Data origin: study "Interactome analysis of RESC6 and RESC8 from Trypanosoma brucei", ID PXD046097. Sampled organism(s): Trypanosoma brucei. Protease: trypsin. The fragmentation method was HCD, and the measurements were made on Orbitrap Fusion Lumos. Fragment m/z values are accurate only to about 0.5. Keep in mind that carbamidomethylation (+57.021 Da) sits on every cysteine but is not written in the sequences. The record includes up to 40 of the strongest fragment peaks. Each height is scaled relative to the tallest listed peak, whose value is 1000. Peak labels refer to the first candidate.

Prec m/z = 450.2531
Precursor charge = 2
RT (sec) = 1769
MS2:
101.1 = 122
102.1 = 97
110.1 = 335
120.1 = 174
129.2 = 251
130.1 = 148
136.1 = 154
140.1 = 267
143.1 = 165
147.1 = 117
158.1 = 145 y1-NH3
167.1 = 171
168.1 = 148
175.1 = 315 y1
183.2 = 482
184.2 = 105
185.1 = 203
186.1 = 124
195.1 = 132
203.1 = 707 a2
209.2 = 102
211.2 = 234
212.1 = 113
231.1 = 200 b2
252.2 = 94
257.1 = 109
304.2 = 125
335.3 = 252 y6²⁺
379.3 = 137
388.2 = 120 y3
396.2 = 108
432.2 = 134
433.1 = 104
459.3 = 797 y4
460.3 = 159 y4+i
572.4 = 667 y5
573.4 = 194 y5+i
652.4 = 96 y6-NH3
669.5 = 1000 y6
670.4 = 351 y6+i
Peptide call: TEPLANVR
Chance of being right: 99%
Modified residues: none; Molecular formula: C38H66N12O13; Monoisotopic mass: 898.4872 Da; Precursor error: +4.9 ppm; From protein: Flagellar radial spoke protein-like, putative (Tb03.28C22.890, Q57WA5); Taxon: Trypanosoma brucei; Observed mass: 898.492 Da